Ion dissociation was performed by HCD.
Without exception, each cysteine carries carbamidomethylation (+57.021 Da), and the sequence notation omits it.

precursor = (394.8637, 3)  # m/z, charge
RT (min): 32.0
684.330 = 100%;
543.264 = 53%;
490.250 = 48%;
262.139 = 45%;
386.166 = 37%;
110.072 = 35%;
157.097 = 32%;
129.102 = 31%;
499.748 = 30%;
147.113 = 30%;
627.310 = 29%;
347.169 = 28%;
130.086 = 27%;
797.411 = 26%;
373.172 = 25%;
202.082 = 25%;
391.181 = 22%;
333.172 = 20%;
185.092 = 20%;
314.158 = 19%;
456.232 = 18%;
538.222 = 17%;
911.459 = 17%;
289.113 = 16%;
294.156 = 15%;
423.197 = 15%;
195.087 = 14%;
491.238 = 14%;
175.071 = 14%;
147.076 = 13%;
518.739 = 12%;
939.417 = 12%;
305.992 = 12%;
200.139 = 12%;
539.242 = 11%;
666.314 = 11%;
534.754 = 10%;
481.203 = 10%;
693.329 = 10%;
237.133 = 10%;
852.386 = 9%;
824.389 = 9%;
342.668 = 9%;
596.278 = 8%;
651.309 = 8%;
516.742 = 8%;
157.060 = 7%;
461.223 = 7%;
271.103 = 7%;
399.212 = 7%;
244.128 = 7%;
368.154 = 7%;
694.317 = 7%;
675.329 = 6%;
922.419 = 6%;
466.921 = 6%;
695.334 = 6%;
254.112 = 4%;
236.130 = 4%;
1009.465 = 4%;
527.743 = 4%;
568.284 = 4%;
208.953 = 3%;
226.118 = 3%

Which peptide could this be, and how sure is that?
  PSSNIGHVEDK: 99%

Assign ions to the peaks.
H immonium = 110.072, y1-18 = 129.102, y1-17 = 130.086, int SS-28 = 147.076, y1 = 147.113, int SS-18 = 157.060, a2 = 157.097, int SS = 175.071, b2 = 185.092, int GH = 195.087, int SN = 202.082, int HV = 237.133, a3 = 244.128, b3-18 = 254.112, y2 = 262.139, int SSN-18 = 271.103, int SSN = 289.113, int GHV = 294.156, y5^2 = 314.158, y6^2 = 342.668, b7^2 = 347.169, b4-18 = 368.154, y3-18 = 373.172, b4 = 386.166, y3 = 391.181, y7^2 = 399.212, int GHVE = 423.197, y8^2 = 456.232, b9^2 = 461.223, int HVED = 481.203, y4 = 490.250, y9-17^2 = 491.238, y9^2 = 499.748, b10^2 = 518.739, y10-17^2 = 534.754, b6-17 = 539.242, y10^2 = 543.264, y5 = 627.310, y6-18 = 666.314, y6 = 684.330, b7 = 693.329, y7 = 797.411, y8 = 911.459

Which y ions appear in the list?
y1, y2, y3, y4, y5, y6, y7, y8, y9 and y10.

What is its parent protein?
Lymphocyte transmembrane adapter 1 (LAX1, Q8IWV1), residues 314 to 324.

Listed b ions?
b2, b4, b7, b9 and b10.